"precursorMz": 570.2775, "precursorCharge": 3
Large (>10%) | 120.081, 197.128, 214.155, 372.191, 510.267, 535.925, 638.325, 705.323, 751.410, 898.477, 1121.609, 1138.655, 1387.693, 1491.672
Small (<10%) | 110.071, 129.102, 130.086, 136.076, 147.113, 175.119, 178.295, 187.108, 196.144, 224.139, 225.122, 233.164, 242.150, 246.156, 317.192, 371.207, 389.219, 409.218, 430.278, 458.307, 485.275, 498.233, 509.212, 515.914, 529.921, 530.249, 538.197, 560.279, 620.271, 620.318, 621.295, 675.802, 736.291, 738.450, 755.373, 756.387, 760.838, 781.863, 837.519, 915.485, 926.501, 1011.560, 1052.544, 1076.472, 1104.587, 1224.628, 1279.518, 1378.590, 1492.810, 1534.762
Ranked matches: no confident match

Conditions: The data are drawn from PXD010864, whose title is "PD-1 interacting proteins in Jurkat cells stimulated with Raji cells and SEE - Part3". The sample is from Homo sapiens. The sample: strain: Jurkat T cells with Raji B cells; material: cell lysate; extract: Strep-Tactin affinity purification of PD-1 complexes. The proteins underwent trypsin digestion. Spectra were acquired on Orbitrap Fusion Lumos. Fragment m/z values are singly charged equivalents where a charge could be assigned, and as recorded otherwise.